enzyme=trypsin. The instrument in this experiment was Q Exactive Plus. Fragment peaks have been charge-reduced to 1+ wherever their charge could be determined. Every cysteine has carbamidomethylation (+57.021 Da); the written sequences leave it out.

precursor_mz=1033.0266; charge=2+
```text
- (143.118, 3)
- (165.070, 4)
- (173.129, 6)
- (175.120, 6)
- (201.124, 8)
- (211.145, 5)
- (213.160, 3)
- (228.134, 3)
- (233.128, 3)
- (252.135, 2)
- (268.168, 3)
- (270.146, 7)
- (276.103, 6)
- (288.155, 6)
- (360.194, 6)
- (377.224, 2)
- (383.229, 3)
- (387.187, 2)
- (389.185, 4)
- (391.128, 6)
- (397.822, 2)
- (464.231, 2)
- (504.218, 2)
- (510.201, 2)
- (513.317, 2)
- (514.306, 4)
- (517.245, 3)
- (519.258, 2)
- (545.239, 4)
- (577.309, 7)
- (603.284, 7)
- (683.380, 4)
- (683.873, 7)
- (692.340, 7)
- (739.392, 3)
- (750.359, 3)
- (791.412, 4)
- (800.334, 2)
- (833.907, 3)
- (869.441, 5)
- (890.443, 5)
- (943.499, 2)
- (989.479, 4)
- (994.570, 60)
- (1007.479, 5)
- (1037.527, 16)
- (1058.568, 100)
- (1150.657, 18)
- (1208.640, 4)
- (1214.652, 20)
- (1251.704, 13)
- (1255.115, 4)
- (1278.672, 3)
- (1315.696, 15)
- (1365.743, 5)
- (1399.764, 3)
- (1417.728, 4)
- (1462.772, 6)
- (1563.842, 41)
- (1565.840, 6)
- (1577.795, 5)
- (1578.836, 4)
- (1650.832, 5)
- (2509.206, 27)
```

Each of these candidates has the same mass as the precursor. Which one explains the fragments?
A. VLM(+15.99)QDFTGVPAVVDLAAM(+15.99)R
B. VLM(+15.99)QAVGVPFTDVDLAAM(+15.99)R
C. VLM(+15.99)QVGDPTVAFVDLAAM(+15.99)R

(A)

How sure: confident
Peak labels: 175.120 y1; 464.231 y4; 577.309 y5; 692.340 y6; 791.412 y7; 1058.568 y10; 1214.652 y12; 1315.696 y13; 1462.772 y14; 1577.795 y15; 213.160 b2; 360.194 b3; 603.284 b5; 750.359 b6; 1007.479 b9; 513.317 y5-CH4SO; 943.499 y9-H2O; 994.570 y10-CH4SO; 1150.657 y12-CH4SO; 1251.704 y13-CH4SO; 989.479 b9-H2O; 268.168 internal-VPA; 389.185 internal-LM(+15.99)Q; 391.128 internal-M(+15.99)QD